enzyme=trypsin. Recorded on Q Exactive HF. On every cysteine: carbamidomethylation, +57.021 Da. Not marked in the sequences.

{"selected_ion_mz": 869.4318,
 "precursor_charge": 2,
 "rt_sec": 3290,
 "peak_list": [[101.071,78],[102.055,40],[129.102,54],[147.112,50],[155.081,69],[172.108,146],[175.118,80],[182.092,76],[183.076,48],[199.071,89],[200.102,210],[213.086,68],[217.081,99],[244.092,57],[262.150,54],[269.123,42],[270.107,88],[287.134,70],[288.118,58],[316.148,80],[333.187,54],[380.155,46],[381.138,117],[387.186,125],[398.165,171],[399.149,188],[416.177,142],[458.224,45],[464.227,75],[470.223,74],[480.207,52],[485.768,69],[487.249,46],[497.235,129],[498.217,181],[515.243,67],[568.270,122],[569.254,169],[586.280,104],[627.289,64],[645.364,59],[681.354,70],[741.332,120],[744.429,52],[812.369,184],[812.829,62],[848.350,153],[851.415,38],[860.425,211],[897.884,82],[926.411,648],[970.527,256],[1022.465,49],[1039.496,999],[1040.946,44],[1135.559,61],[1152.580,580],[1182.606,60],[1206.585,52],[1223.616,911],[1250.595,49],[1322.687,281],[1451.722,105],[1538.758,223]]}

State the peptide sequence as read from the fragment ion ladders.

For precursor m/z 869.4318 and charge 2+: neutral mass 1736.849 Da.

The y series is read from the C-terminus and starts from water plus a proton (19.018):
y1 175.118: +156.100 = R
y2 262.150: +87.032 = S
y3 333.187: +71.037 = A
y4 464.227: +131.040 = M
y5 627.289: +163.062 = Y
y6 741.332: +114.043 = N
y7 812.369: +71.037 = A
y8 926.411: +114.042 = N
y9 1039.496: +113.085 = L/I
y10 1152.580: +113.084 = L/I
y11 1223.616: +71.036 = A
y12 1322.687: +99.071 = V
y13 1451.722: +129.035 = E
y14 1538.758: +87.036 = S
The whole peptide (MH+) lies 199.10 above the last y ion, matching a gap consistent with A + Q

b ladder, starting at 1.007 for a proton, read from the N-terminus:
b2 200.102: +199.095 = a gap consistent with A + Q
b3 287.134: +87.032 = S
b4 416.177: +129.043 = E
b5 515.243: +99.066 = V
b6 586.280: +71.037 = A

The steps fix [gap 199.095]SEVALLNANYMASR, where a mass stands for residues that they leave open. Read L as L or I.

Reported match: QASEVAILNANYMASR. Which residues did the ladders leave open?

The gap of 199.095 is QA, calculated 199.096.
The peptide's calculated mass is 1736.852 Da.

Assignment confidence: 0.99
Annotated peaks:
101.071	a1
102.055	imm. E
172.108	a2
175.118	y1
182.092	b2-H2O
183.076	b2-NH3
199.071	int SE-H2O
200.102	b2
217.081	int SE
262.150	y2
269.123	b3-H2O
270.107	b3-NH3
287.134	b3
288.118	int ASE
316.148	int SEV
333.187	y3
387.186	int ASEV
398.165	b4-H2O
399.149	b4-NH3
416.177	b4
464.227	y4
487.249	a5
497.235	b5-H2O
498.217	b5-NH3
515.243	b5
568.270	b6-H2O
569.254	b6-NH3
586.280	b6
627.289	y5
681.354	b7-H2O
741.332	y6
812.369	y7
860.425	precursor-H2O²⁺
926.411	y8
1022.465	y9-NH3
1039.496	y9
1135.559	y10-NH3
1152.580	y10
1206.585	y11-NH3
1223.616	y11
1322.687	y12
1451.722	y13
1538.758	y14